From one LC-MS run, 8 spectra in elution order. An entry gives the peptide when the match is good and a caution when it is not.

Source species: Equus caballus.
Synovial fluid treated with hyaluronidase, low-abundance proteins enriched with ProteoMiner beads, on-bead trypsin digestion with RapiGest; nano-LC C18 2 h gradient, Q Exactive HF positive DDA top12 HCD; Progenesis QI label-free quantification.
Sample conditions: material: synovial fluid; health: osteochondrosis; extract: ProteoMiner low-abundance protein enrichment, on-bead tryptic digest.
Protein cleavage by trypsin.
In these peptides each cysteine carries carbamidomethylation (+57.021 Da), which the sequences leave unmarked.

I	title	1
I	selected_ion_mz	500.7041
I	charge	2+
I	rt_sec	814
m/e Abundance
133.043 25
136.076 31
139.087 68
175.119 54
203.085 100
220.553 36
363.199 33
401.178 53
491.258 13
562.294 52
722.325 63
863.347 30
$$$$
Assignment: M[Oxidation]MCAQSTR
P(correct): 0.60
Close rivals: MM[Oxidation]CAQSTR (prob. 0.40)
Labelled peaks for the first candidate: Imm-C(cam) (133.043) | y1 (175.119) | y3 (363.199) | y4 (491.258) | y5 (562.294) | y6 (722.325)

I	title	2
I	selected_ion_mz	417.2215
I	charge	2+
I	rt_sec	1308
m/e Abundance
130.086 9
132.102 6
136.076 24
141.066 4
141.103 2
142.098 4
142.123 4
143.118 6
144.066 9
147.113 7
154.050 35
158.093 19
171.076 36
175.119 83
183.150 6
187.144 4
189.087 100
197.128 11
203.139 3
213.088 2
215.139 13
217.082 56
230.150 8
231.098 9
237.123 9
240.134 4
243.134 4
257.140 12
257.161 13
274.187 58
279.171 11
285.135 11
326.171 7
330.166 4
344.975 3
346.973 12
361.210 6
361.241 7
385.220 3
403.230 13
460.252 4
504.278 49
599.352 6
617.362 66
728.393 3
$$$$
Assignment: SELTEVR
P(correct): 0.99
Close rivals: none
Calculated monoisotopic mass: 832.4290 Da | Bond coverage: 5 of 6
Labelled peaks: y1-17 (158.093) | y1 (175.119) | int LT-28 (187.144) | a2 (189.087) | int LT-18 (197.128) | int TE-18 (213.088) | int LT (215.139) | b2 (217.082) | int TE (231.098) | int EL (243.134) | y2-17 (257.161) | y2 (274.187) | b3 (330.166) | y3-18 (385.220) | y3 (403.230) | y4 (504.278) | y5-18 (599.352) | y5 (617.362) | y6-18 (728.393)

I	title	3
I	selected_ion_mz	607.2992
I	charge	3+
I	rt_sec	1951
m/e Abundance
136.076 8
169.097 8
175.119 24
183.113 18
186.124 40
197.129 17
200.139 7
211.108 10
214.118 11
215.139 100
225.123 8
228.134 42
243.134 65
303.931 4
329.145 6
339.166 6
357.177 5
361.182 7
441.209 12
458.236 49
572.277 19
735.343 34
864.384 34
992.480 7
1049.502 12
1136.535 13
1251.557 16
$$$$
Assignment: LELNVDSGKEYNPGER
P(correct): 0.99
Close rivals: none
Calculated monoisotopic mass: 1818.8748 Da | Bond coverage: 11 of 15
Labelled peaks: Imm-Y (136.076) | y1 (175.119) | int GK (186.124) | int LN-28 (200.139) | int NV (214.118) | a2 (215.139) | b2-18 (225.123) | int LN (228.134) | b2 (243.134) | int NVD (329.145) | int ELN-18 (339.166) | int ELN (357.177) | y3 (361.182) | y4-17 (441.209) | y4 (458.236) | y5 (572.277) | y6 (735.343) | y7 (864.384) | y8 (992.480) | y9 (1049.502) | y10 (1136.535) | y11 (1251.557)

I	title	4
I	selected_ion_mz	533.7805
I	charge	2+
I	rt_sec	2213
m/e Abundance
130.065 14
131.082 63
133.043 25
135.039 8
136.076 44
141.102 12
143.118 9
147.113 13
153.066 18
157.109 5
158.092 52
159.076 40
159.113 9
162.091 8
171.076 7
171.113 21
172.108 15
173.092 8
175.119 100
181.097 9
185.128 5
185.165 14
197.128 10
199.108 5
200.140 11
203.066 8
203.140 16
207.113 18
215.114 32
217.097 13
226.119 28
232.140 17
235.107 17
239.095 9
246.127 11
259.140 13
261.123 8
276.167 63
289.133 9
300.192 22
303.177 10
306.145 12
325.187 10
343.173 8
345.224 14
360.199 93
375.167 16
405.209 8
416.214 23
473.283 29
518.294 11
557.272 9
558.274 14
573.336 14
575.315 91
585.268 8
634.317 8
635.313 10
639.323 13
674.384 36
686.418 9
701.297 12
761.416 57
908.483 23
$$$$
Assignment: SAFSVGLETR
P(correct): 0.99
Close rivals: none
Calculated monoisotopic mass: 1065.5455 Da | Bond coverage: 8 of 9
Labelled peaks: a2 (131.082) | int GL-28 (143.118) | y1-18 (157.109) | y1-17 (158.092) | b2 (159.076) | int GL (171.113) | y1 (175.119) | int FS-28 (207.113) | int FS-18 (217.097) | int FS (235.107) | y2-17 (259.140) | y2 (276.167) | b3 (306.145) | b4-18 (375.167) | y3 (405.209) | y4 (518.294) | y5 (575.315) | y6 (674.384) | y7 (761.416) | y8 (908.483)

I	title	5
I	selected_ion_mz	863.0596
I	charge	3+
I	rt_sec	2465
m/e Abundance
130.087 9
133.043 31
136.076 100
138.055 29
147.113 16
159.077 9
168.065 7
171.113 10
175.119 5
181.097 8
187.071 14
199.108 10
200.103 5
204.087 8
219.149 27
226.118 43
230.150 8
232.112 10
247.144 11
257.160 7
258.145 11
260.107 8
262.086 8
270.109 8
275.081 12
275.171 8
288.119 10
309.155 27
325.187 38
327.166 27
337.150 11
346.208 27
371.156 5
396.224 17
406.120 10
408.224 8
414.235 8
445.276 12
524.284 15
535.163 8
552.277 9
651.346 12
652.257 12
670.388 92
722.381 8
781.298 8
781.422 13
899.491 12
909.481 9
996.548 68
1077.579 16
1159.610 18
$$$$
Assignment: VFCNMETGETCVYPTQPQVAQK
P(correct): 0.99
Close rivals: none
Calculated monoisotopic mass: 2586.1553 Da | Bond coverage: 11 of 21
Labelled peaks: y1-17 (130.087) | Imm-C(cam) (133.043) | Imm-Y (136.076) | y1 (147.113) | int TG (159.077) | int VA (171.113) | int PT-18 (181.097) | int GE (187.071) | int PT (199.108) | int AQ (200.103) | a2 (219.149) | int QP (226.118) | int CV-28 (232.112) | b2 (247.144) | y2-18 (257.160) | y2-17 (258.145) | int CV (260.107) | int TC (262.086) | int ETG-18 (270.109) | int CN (275.081) | y2 (275.171) | int ETG (288.119) | int PTQ-18 (309.155) | int PQV (325.187) | int PTQ (327.166) | y3 (346.208) | int PQVA (396.224) | int CNM (406.120) | y4 (445.276) | int PQVAQ (524.284) | int CNME (535.163) | int PTQPQ (552.277) | int PTQPQV (651.346) | b5 (652.257) | y6 (670.388) | b6 (781.298) | y7-17 (781.422) | y8 (899.491) | y9 (996.548) | y10 (1159.610)

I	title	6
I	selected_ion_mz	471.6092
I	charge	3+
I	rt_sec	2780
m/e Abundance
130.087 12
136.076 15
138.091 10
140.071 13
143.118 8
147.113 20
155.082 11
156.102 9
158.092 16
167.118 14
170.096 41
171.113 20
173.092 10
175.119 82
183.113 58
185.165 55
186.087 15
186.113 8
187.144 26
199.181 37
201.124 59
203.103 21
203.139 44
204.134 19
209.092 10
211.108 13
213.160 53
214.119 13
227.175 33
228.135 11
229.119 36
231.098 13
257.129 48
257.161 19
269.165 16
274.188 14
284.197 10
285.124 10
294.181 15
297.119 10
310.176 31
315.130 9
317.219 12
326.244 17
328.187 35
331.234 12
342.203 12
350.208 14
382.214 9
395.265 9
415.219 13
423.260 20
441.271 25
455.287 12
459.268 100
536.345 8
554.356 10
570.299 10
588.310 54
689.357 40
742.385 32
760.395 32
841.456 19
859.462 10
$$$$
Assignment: EVVLLVATEGQVR
P(correct): 0.99
Close rivals: none
Calculated monoisotopic mass: 1411.8035 Da | Bond coverage: 10 of 12
Labelled peaks: int VA-28 (143.118) | int AT-18 (155.082) | y1-17 (158.092) | int VA (171.113) | int AT (173.092) | y1 (175.119) | int VL-28 (185.165) | int GQ (186.087) | int LL-28 (199.181) | a2 (201.124) | int TE-28 (203.103) | b2-18 (211.108) | int VL (213.160) | int LL (227.175) | int QV (228.135) | b2 (229.119) | int TE (231.098) | y2-17 (257.161) | y2 (274.188) | int LVA (284.197) | int EGQ-18 (297.119) | b3-18 (310.176) | int EGQ (315.130) | int VLL (326.244) | b3 (328.187) | b4-18 (423.260) | b4 (441.271) | y4 (459.268) | b5-18 (536.345) | b5 (554.356) | y5-18 (570.299) | y5 (588.310) | y6 (689.357) | y7-18 (742.385) | y7 (760.395) | y8-18 (841.456) | y8 (859.462)

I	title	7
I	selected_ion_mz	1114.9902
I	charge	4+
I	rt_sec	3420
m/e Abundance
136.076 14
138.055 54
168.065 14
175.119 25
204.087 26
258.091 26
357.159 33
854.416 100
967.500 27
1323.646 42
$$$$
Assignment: QM[Oxidation]LCTCLGNGVSCQETAVTQTYGGNSNGEPCVLPFTYNGR
P(correct): 0.60
Close rivals: none
Labelled peaks: Imm-Y (136.076) | y1 (175.119) | b2-18 (258.091) | int PCV (357.159) | y7 (854.416) | y8 (967.500) | y11 (1323.646)

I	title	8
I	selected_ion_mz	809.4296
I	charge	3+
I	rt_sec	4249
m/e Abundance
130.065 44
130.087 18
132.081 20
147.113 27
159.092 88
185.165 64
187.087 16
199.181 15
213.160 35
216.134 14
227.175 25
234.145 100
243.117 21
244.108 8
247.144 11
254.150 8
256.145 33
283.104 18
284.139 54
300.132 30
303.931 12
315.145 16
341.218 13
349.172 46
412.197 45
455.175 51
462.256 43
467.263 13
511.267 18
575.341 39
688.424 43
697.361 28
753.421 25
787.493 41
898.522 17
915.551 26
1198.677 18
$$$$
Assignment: LVNGQLTGWGDSPWQVILLDSK
P(correct): 0.90
Close rivals: none
Calculated monoisotopic mass: 2425.2642 Da | Bond coverage: 10 of 21
Labelled peaks: y1-17 (130.087) | y1 (147.113) | Imm-W (159.092) | a2 (185.165) | int IL-28 (199.181) | b2 (213.160) | y2-18 (216.134) | int IL (227.175) | y2 (234.145) | int GW (244.108) | int PW-28 (256.145) | int PW (284.139) | int NGQ (300.132) | int WQ (315.145) | int QVI (341.218) | y3 (349.172) | int PWQ (412.197) | y4 (462.256) | int PWQV (511.267) | y5 (575.341) | y6 (688.424) | y7 (787.493) | y8-17 (898.522) | y8 (915.551) | y10 (1198.677)